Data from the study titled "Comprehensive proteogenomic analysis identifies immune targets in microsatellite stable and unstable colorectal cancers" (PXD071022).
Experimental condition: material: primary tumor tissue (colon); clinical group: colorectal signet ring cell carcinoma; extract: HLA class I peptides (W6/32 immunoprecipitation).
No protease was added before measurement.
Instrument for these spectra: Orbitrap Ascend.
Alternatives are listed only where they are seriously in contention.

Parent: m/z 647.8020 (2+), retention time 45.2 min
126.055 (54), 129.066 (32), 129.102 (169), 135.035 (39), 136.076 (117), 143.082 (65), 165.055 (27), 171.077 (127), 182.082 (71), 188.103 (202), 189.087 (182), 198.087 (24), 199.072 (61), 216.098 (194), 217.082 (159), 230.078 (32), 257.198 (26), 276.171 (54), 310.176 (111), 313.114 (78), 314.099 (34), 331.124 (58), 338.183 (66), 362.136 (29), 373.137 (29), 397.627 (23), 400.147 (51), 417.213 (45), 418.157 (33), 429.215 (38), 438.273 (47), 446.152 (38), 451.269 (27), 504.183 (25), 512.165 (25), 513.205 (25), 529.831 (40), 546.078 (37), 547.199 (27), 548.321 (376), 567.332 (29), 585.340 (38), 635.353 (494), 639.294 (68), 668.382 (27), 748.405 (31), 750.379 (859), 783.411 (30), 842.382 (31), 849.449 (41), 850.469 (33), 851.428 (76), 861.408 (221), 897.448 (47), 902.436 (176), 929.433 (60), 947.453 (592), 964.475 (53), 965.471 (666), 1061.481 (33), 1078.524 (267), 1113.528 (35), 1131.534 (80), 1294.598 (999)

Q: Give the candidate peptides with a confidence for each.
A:
* SENDTYFKKY [high]

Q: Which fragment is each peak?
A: 136.076 (imm(Y)), 182.082 (y1), 189.087 (a2), 199.072 (b2-H2O), 217.082 (b2), 310.176 (y2), 313.114 (b3-H2O), 314.099 (b3-NH3), 331.124 (b3), 418.157 (a4), 438.273 (y3), 446.152 (b4), 547.199 (b5), 567.332 (y4-H2O), 585.340 (y4), 639.294 (parent-NH3^2), 748.405 (y5), 849.449 (y6), 947.453 (y7-NH3), 964.475 (y7), 1061.481 (y8-NH3), 1078.524 (y8), 1113.528 (b9), 1294.598 (parent)

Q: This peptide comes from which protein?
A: Nesprin-2 (SYNE2, Q8WXH0), residues 320 to 329.